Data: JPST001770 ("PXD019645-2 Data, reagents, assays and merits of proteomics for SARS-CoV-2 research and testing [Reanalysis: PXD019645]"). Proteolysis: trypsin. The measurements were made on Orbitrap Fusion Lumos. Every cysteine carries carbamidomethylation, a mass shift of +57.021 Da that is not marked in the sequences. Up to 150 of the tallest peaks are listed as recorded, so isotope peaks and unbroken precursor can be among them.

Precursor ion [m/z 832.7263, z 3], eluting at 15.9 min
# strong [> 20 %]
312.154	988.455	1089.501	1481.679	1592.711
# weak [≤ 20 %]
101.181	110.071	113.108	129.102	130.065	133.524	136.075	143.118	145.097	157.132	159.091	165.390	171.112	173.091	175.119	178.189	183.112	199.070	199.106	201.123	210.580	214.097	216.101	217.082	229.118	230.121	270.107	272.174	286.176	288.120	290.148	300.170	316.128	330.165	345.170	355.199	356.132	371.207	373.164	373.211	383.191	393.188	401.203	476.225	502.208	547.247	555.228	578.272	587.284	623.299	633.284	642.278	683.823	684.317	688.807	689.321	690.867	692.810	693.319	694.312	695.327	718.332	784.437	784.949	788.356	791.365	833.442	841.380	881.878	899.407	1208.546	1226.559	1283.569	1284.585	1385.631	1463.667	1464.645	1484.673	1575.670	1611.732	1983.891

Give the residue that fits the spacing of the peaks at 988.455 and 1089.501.
The spacing comes out at 101.046. That corresponds to threonine (T), residue mass 101.048.

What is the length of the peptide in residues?
Residues: 20.

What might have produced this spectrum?
IDTAIWWEPTGHTFFFQEDR [99%]

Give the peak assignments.
175.119 y1, 290.148 y2, 547.247 y4, 694.312 y5, 841.380 y6, 988.455 y7, 1089.501 y8, 1226.559 y9, 1283.569 y10, 692.810 y11++, 1481.679 y12, 229.118 b2, 330.165 b3, 401.203 b4, 1208.546 y9-H2O, 633.284 y10-H2O++, 683.823 y11-H2O++, 1463.667 y12-H2O, 1464.645 y12-NH3, 1592.711 y13-H2O, 312.154 b3-H2O, 383.191 b4-H2O, 695.327 b12-H2O++, 201.123 a2, 145.097 int TA-CO, 171.112 int PT-CO, 173.091 int TA, 199.070 int DT-H2O, 199.106 int PT, 217.082 int DT, 270.107 int DTA-H2O, 272.174 int IW-CO, 286.176 int TAI, 288.120 int DTA, 300.170 int IW, 316.128 int WE, 345.170 int WW-CO, 371.207 int AIW, 373.164 int WW, 393.188 int PTGH, 502.208 int WWE, 110.071 immonium H, 159.091 immonium W, 230.121 b2 iso1